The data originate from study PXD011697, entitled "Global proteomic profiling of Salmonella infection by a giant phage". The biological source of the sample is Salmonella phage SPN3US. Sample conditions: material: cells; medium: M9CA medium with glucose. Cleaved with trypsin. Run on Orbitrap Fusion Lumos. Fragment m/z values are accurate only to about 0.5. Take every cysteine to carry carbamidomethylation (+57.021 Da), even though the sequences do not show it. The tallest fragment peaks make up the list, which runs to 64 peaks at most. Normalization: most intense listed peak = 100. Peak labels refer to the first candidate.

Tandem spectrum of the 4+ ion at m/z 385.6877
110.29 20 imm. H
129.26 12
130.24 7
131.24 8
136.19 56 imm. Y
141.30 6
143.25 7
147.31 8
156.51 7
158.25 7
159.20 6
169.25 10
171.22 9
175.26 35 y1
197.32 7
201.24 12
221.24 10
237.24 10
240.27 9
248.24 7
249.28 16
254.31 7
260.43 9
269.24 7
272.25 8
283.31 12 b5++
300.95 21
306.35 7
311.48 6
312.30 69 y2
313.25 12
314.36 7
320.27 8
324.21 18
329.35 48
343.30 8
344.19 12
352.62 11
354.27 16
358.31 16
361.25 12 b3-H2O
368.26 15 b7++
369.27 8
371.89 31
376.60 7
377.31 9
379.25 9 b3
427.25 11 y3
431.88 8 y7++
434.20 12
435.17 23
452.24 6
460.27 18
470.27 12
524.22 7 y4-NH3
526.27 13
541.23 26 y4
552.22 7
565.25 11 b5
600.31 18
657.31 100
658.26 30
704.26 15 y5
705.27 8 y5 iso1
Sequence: LQHADIGTYNDHR
How sure: near certain
Modified residues: none
Mass error: -0.6 ppm
Matched intensity: 32%
Cleavages seen: 9 of 12
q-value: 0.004
Order not shown by the fragments: L1-H3, A4-D5